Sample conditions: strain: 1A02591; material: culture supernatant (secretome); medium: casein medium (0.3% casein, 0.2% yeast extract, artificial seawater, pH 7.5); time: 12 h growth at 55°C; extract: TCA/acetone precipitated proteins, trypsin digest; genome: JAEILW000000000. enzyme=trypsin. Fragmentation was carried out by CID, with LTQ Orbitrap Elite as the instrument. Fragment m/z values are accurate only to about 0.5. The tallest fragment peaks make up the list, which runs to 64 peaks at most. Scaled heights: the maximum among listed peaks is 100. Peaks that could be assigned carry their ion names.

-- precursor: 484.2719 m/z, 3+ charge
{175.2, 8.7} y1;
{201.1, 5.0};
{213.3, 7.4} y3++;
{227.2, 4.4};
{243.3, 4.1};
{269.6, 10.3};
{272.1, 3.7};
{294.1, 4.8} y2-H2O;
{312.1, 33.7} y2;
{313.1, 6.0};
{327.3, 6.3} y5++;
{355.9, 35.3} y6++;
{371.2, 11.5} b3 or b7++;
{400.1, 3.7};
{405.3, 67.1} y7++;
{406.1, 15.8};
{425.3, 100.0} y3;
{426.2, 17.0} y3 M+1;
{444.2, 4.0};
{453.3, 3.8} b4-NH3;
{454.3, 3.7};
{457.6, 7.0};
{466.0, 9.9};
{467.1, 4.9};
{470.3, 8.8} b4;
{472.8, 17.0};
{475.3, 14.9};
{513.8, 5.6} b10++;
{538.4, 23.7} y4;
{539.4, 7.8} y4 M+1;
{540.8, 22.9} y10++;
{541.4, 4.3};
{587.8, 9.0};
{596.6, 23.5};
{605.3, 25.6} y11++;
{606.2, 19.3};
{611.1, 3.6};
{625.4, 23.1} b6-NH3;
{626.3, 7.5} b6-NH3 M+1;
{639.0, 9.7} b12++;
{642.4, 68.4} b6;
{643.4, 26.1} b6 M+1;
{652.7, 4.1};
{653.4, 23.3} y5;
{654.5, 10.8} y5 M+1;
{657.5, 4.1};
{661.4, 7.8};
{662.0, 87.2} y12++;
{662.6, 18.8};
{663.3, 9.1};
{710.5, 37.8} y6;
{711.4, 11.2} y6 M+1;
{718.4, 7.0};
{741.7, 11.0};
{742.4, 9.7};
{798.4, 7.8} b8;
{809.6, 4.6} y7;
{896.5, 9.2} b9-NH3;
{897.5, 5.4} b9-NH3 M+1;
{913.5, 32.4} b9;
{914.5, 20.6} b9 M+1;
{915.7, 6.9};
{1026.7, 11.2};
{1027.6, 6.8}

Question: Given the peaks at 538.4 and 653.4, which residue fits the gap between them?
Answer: The interval measures 115.0 and matches aspartate (D), residue mass 115.0.

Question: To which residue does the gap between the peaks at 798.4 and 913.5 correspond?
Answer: The spacing comes out at 115.1. That corresponds to aspartate (D), residue mass 115.0.

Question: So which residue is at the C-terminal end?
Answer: Arginine, R.

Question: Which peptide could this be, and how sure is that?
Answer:
* KLEVGDVGDIIHR	99%

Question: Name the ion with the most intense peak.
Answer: The identity of the m/z 425.3 peak is y3: the last 3 residues (IHR), charge 1+.

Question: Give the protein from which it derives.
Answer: ATP-dependent 6-phosphofructokinase (pfkA, A0A7W0BXP1), residues 51 to 63.

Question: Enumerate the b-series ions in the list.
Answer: b4, b6, b8, b9, b10 and b12.

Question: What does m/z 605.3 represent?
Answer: The peak at m/z 605.3 is the ion y11++, which here means the last 11 residues (EVGDVGDIIHR), charge 2+.